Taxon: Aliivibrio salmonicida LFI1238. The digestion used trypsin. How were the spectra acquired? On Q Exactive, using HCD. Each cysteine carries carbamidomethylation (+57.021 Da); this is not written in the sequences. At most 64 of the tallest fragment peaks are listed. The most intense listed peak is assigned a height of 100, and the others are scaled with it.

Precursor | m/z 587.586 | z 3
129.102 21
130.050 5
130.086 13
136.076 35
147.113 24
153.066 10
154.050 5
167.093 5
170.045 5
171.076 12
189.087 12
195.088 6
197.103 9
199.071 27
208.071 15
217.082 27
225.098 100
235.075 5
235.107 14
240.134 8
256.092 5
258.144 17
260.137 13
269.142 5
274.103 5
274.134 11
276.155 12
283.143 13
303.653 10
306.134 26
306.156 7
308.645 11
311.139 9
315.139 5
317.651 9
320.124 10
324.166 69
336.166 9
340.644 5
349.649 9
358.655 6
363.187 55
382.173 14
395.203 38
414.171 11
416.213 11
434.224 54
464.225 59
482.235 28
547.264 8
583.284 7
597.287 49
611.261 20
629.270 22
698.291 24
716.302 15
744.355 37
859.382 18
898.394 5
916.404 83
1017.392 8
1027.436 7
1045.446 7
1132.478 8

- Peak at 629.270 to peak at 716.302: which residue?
  The peaks are 87.032 apart, matching serine (S) with residue mass 87.032.

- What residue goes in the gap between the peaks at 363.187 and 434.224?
  The distance between the peaks is 71.037, which fits the residue mass of alanine (A), 71.037.

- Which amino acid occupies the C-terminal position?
  The residue is lysine (K).

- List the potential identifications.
  1. SHVASM[Oxidation]SEGDFYASEK | 99%

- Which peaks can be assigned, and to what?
  129.10 -> y1-H2O | 130.09 -> y1-NH3 | 136.08 -> imm Y | 147.11 -> y1 | 189.09 -> internal SE-CO | 197.10 -> a2 | 199.07 -> internal SE-H2O | 217.08 -> internal SE | 225.10 -> b2 | 235.08 -> internal SM[Oxidation] | 235.11 -> internal YA | 256.09 -> internal SEG-H2O | 258.14 -> y2-H2O | 274.10 -> internal SEG | 276.16 -> y2 | 283.14 -> internal FY-CO | 306.13 -> b6-H2O 2+ | 306.16 -> b3-H2O | 311.14 -> internal FY | 315.14 -> b6 2+ | 320.12 -> internal GDF | 324.17 -> b3 | 349.65 -> b7-H2O 2+ | 358.66 -> b7 2+ | 363.19 -> y3 | 382.17 -> internal FYA | 395.20 -> b4 | 414.17 -> b8-H2O 2+ | 416.21 -> y4-H2O | 434.22 -> y4 | 464.23 -> b5-H2O | 482.24 -> b5 | 597.29 -> y5 | 611.26 -> b6-H2O | 629.27 -> b6 | 698.29 -> b7-H2O | 716.30 -> b7 | 744.36 -> y6 | 859.38 -> y7 | 898.39 -> y8-H2O | 916.40 -> y8 | 1017.39 -> b10 | 1027.44 -> y9-H2O | 1045.45 -> y9 | 1132.48 -> y10

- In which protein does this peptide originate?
  Isocitrate dehydrogenase [NADP] (icd, B6EIM0), residues 173 to 188.

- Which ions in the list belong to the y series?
  y1, y2, y3, y4, y5, y6, y7, y8, y9 and y10.

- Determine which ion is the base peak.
  m/z 225.098 is labelled b2, which refers to the first 2 residues (SH), charge 1+.

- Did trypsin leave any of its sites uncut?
  It has none.